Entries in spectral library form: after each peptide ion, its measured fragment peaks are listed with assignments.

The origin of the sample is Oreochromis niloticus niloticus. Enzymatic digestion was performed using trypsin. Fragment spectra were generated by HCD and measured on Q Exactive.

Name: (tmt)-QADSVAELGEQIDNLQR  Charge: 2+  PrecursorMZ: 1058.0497
-----
102.304(4)
117.561(7)
117.617(8)
138.055(30)
158.093(10) "y1-NH3"
168.066(16)
173.070(4)
173.150(6)
175.015(4)
175.119(47) "y1"
175.126(5)
176.160(7)
187.071(5) "int. AD"
188.593(4)
204.087(23)
221.998(4)
222.330(4)
230.170(70) "whole tag"
248.181(10)
250.356(4)
269.125(6)
274.092(6)
286.796(5)
317.203(6)
330.235(27) "a1"
358.230(66) "b1"
360.768(5)
376.277(7)
416.264(7) "y3"
429.040(4)
429.266(29) "b2"
430.288(7)
461.430(5)
513.281(6) "y4-NH3"
528.474(5)
530.305(80) "y4"
530.349(5)
530.362(5)
544.294(100) "b3"
558.782(5)
579.810(5)
612.871(5)
631.326(30) "b4"
645.336(6) "y5"
702.398(5) "a5"
703.402(7)
709.046(5)
710.734(6)
730.395(31) "b5"
801.433(26) "b6"
833.582(6)
930.474(45) "b7"
943.148(5)
963.277(5)
1032.514(5)
1043.555(25) "b8"
1049.036(8) "parent-H2O(2+)"
1050.541(19)
1072.551(13) "y9"
1100.579(8) "b9"
1185.627(17) "y10"
1385.694(20) "y12"
1416.878(5)
1438.700(6)
1571.804(29) "y14"
1640.054(6)
1705.702(6)
1757.862(7) "y16"
1899.533(6)
1930.149(6)
1957.953(21)
1961.964(6)
-----
Confidence in the match: 98%

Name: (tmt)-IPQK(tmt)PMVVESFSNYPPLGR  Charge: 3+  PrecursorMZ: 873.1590
-----
101.071(2) "imm Q"
102.055(1) "imm E"
110.071(4)
112.087(3) "imm R-NH3"
115.087(3)
116.071(2)
120.081(7) "imm F"
136.076(10) "imm Y"
158.092(2) "y1-NH3"
159.133(2)
173.149(4)
175.119(11) "y1"
175.156(3)
176.160(5)
183.149(2) "int. PL-CO"
186.153(3)
188.160(5)
201.106(1) "int. PM-CO"
202.082(2) "int. SN"
211.144(2) "int. PL"
226.118(3) "int. PQ"
229.101(2) "int. PM"
229.166(4)
229.185(2)
230.170(100) "whole tag"
232.140(8) "y2"
243.145(1)
248.180(7)
308.196(2) "int. PPL"
313.244(2)
314.256(1)
315.259(39) "a1"
328.169(2) "int. PMV"
342.251(2)
343.254(51) "b1"
372.150(1)
376.276(6)
382.244(2)
383.229(2)
425.250(3) "y4-NH3"
442.277(4) "y4"
449.318(5)
463.315(11) "b4(2+)"
479.297(5)
486.323(2) "int. QK(tmt)"
489.360(2)
514.319(4)
522.303(9) "y5-NH3"
539.330(19) "y5"
555.381(5)
563.364(4)
568.366(2) "b3"
577.361(9) "b6(2+)"
583.376(12) "int. PQK(tmt)"
612.898(4)
616.352(1)
623.323(2)
626.896(8) "b7(2+)"
647.002(1)
676.430(5) "b8(2+)"
679.363(2)
685.364(1) "y6-NH3"
702.394(4) "y6"
740.951(6) "b9(2+)"
775.463(1) "b10-H2O(2+)"
783.477(1)
784.469(4) "b10(2+)"
792.442(1)
811.469(3) "int. PQK(tmt)PM"
816.437(3) "y7"
848.997(1) "b11-H2O(2+)"
855.465(1)
856.458(1)
858.006(1) "b11(2+)"
867.482(2) "parent-NH3(3+)"
882.543(2)
901.518(2) "b12(2+)"
903.467(6) "y8"
910.538(4) "int. PQK(tmt)PMV"
920.507(1)
921.513(1)
958.532(4) "b13(2+)"
959.040(5) "b13(2+) M+1"
1009.604(2)
1025.549(3) "y16(2+)"
1026.059(5) "y16(2+) M+1"
1040.073(2) "b14(2+)"
1050.537(3) "y9"
1081.069(1) "y17-NH3(2+)"
1129.599(3) "y18-NH3(2+)"
1137.568(8) "y10"
1138.108(28) "y18(2+)"
1194.643(1)
1230.169(2)
1230.668(4)
1266.611(6) "y11"
1365.680(6) "y12"
1464.750(3) "y13"
1692.840(13) "y15"
2118.079(2)
-----
Confidence in the match: 99%

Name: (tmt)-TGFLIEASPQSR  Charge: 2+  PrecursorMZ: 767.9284
-----
101.072(6) "imm Q"
102.056(7) "imm E"
110.072(14)
112.088(9) "imm R-NH3"
115.087(14)
116.071(5)
120.081(14) "imm F"
133.043(2)
136.076(11)
141.103(5)
158.093(10) "y1-NH3"
159.077(3)
159.092(14)
169.098(3)
173.150(12)
175.119(37) "y1"
175.157(8)
186.154(8)
188.160(10)
199.109(2)
226.119(16)
229.168(3)
230.171(100) "whole tag"
245.125(6) "y2-NH3"
248.181(22)
262.152(2) "y2"
280.221(2)
285.695(3)
287.193(5)
303.224(9) "a1"
313.151(8) "int. SPQ"
315.260(7)
322.729(2)
331.218(19) "b1"
343.255(16)
344.215(6)
376.276(29)
388.240(11) "b2"
402.185(5)
423.778(12)
429.304(2)
437.774(25)
470.236(18) "y4-NH3"
472.804(5)
473.330(9)
475.345(2)
480.320(10)
487.265(7) "y4"
494.317(9)
507.315(9) "a3"
521.231(14)
529.339(3)
535.309(20) "b3"
535.838(6)
557.268(3) "y5-NH3"
562.343(5)
567.834(3)
570.383(7)
571.341(2)
572.345(3)
574.298(4) "y5"
620.400(7) "a4"
645.333(20) "y6"
648.395(22) "b4"
671.409(2)
733.058(3)
745.921(2)
747.731(14)
748.067(11)
748.401(7)
752.923(6)
758.924(7) "parent-H2O(2+)"
759.421(8) "parent-NH3(2+)"
761.478(7) "b5"
762.423(6)
773.405(6)
774.369(12) "y7"
864.400(2)
877.442(2)
887.460(12) "y8"
890.524(16) "b6"
907.415(7)
961.558(9) "b7"
1000.546(6) "y9"
1021.593(2)
1030.576(2) "b8-H2O"
1042.527(2)
1048.588(12) "b8"
1148.618(2)
1171.526(5)
1192.571(7)
1204.641(11) "y11"
1305.680(10)
1360.694(2)
1362.695(5)
1363.715(2)
1376.712(6)
1377.709(21)
1378.713(25)
1379.722(38)
-----
Confidence in the match: 99%

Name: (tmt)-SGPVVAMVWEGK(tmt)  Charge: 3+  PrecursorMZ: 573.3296
-----
101.072(3)
102.056(9) "imm E"
104.050(1)
104.053(52) "imm M"
110.072(17)
117.058(1)
119.050(1)
120.081(21)
132.081(10)
136.076(11)
149.024(1)
159.092(67) "imm W"
160.076(1)
169.134(1) "int. PV-CO"
170.060(17)
171.113(1) "int. VA"
173.150(1)
175.157(1)
176.160(2)
187.087(4)
188.160(2)
197.129(1) "int. PV"
203.086(3) "int. AM"
203.122(4)
213.088(2)
216.102(5)
227.085(1)
229.155(1)
230.171(41) "whole tag"
236.143(4)
243.135(2)
248.181(6)
258.161(4) "int. VW-CO"
271.108(3)
271.679(1)
285.676(2)
286.156(7) "int. VW"
288.135(3) "int. WE-CO"
299.103(7)
301.141(1)
316.130(6) "int. WE"
317.202(5) "b1"
329.135(8)
329.239(1)
330.271(1)
331.255(1)
335.211(24)
356.733(1)
366.201(7) "y4-NH3(2+)"
370.730(25)
374.224(8) "b2"
376.277(30) "y1"
432.295(4)
433.298(100) "y2"
436.249(1)
442.220(3)
446.273(3)
447.312(2)
460.282(2)
471.280(1) "b3"
473.330(11)
475.346(2)
489.361(6)
524.309(3)
532.366(1)
542.351(12) "a4"
544.331(11) "y3-H2O"
548.326(3)
561.337(1)
562.341(59) "y3"
570.347(56) "b4"
578.825(4)
588.430(1)
589.389(1)
593.312(1)
617.355(1)
641.421(9) "a5"
661.410(1)
668.413(3)
669.415(52) "b5"
687.461(3)
697.395(1)
712.458(4) "a6"
715.429(2)
722.355(3)
730.420(2)
739.449(4)
740.453(80) "b6"
747.417(1)
748.421(47) "y4"
803.456(2)
843.496(5) "a7"
847.488(6) "y5"
871.493(37) "b7"
942.562(3) "a8"
970.562(13) "b8"
978.522(3) "y6"
-----
Confidence in the match: 99%

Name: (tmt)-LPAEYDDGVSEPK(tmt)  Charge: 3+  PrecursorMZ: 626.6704
-----
101.071(6)
102.056(21) "imm E"
104.053(2)
110.072(43)
120.081(26)
136.076(55) "imm Y"
156.077(5)
156.123(3)
157.097(3) "int. GV"
158.093(2)
159.092(3)
166.087(4)
169.097(4) "int. PA"
173.056(3) "int. DG"
173.150(4)
175.119(10)
175.157(3)
176.160(4)
181.097(3)
183.113(2)
187.108(4) "int. VS"
188.160(3)
189.088(7) "int. SE-CO"
198.076(4)
199.072(4) "int. SE-H2O"
199.108(7) "int. EP-CO"
201.087(2) "int. AE"
213.087(7)
215.140(3)
217.082(6) "int. SE"
225.098(3)
226.119(7) "int. GVS-H2O"
227.103(9) "int. EP"
229.119(4)
230.171(67) "whole tag"
231.062(5) "int. DD"
235.119(3)
237.124(3)
237.168(20) "y2(2+)"
244.130(2) "int. GVS"
247.108(3)
247.178(2)
248.181(62)
273.213(2)
279.098(8) "int. YD"
288.084(4) "int. DDG"
288.204(12)
298.140(4) "int. PAE"
300.682(3)
301.208(3)
301.244(4)
315.260(9) "a1"
329.198(4)
329.239(6)
341.146(3)
343.255(32) "b1"
376.276(43) "y1"
392.724(8)
394.125(6) "int. YDD"
414.293(5)
416.235(3)
433.298(5)
435.244(3)
472.327(4)
473.330(100) "y2"
475.343(4)
500.284(6)
505.319(6)
511.346(16) "b3"
520.331(9)
535.302(6)
543.335(5)
573.803(2)
576.232(3) "int. PAEYD"
576.358(6)
584.364(5) "y3-H2O"
600.359(3)
602.374(4) "y3"
612.395(5) "a4"
614.368(3)
630.338(4)
639.383(2)
640.388(42) "b4"
657.381(17)
682.413(5)
682.911(6)
686.409(4)
689.405(32) "y4"
694.376(2)
711.069(4)
728.450(3)
756.448(9)
777.928(2)
803.453(7) "b5"
885.490(13)
900.506(5)
918.480(7) "b6"
1033.507(8) "b7"
1090.527(25) "b8"
1161.595(3)
-----
Confidence in the match: 99%